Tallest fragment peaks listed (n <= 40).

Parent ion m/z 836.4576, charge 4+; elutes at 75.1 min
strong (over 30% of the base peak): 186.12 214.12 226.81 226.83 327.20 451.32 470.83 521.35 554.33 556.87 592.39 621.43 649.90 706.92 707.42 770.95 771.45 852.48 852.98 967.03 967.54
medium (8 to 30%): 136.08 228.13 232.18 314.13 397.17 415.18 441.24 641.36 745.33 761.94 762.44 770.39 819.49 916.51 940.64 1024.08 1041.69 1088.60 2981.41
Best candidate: NVLNLSPDTTIEITQYQNDAATGK(tmtpro)K(tmtpro) [near certain, 99%]
Mods: a TMTpro tag on K24 and a TMTpro tag on K25
Chemical formula: C133[13C]14H242N34[15N]4O49
Precursor mass error: +1.5 ppm
Bonds covered: 16 of 24
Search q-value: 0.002
Observed mass: 3341.801 Da
Order not shown by the fragments: N1-V2, P7-I13, G23-K24
Explained peaks: y1 451.32; y10(2+) isotope 852.98; y8(2+) isotope 707.42; y4(2+) 521.35; y8(2+) 706.92; y10(2+) 852.48; y6(2+) 592.39; a2 186.12; y12(2+) isotope 967.54; y3(2+) 470.83; b2 214.12; y5(2+) 556.87; y9(2+) isotope 771.45; b3 327.20; y9(2+) 770.95; b5 554.33; y7(2+) 649.90; y12(2+) 967.03; y9-17(2+) 762.44; int(LN) 228.13; b4 441.24; y11(2+) 916.51; b6 641.36; int(PDT) 314.13; y4 1041.69; immonium Y 136.08; int(PDTT) 415.18; y9-18(2+) 761.94; y3 940.64

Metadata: The protease used was trypsin. Instrument: Orbitrap Fusion Lumos.